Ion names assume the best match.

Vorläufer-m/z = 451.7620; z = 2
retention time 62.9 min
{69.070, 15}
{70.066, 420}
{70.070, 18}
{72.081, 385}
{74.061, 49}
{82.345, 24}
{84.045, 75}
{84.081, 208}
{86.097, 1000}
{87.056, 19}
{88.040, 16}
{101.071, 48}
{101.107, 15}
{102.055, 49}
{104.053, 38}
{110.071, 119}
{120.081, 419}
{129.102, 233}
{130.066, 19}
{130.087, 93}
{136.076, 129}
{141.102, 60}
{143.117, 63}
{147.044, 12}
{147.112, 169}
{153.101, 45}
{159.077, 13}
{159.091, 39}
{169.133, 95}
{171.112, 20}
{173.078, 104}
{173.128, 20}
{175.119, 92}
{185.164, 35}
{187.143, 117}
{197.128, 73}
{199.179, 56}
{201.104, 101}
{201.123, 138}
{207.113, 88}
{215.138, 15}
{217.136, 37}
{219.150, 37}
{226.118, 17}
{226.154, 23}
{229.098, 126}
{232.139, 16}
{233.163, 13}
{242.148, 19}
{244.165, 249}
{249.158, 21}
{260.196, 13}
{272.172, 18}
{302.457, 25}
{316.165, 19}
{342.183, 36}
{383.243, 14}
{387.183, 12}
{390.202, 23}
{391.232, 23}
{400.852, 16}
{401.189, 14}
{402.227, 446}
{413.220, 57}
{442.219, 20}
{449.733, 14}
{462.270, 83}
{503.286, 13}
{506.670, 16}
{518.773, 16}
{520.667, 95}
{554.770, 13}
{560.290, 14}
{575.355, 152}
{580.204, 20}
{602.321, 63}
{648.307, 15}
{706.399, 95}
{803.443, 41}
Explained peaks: 147.112 -> y1 | 244.165 -> y2 | 391.232 -> y3 | 462.270 -> y4 | 575.355 -> y5 | 706.399 -> y6 | 803.443 -> y7 | 402.227 -> y7++ | 197.128 -> b2 | 129.102 -> y1-H2O | 130.087 -> y1-NH3 | 226.154 -> y2-H2O | 169.133 -> a2 | 201.104 -> int PM-CO | 229.098 -> int PM | 316.165 -> int AFP | 342.183 -> int PMI | 413.220 -> int PMIA | 560.290 -> int PMIAF | 70.066 -> imm(P) | 72.081 -> imm(V) | 84.081 -> imm(K-NH3) | 86.097 -> imm(L/I) | 101.107 -> imm(K) | 104.053 -> imm(M) | 120.081 -> imm(F)
Peptide: VPMIAFPK [confident]
Formula: C44H71N9O9S
Calculated monoisotopic mass: 901.5095 Da
Precursor mass error: -0.1 ppm
Intensity explained: 69%
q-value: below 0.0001
Precursor neutral mass: 901.509 Da
Order not shown by the fragments: none

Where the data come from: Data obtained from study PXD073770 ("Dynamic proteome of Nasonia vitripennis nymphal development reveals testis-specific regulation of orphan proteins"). The specimen is from Nasonia vitripennis. Digested with trypsin. Instrument: Q Exactive HF.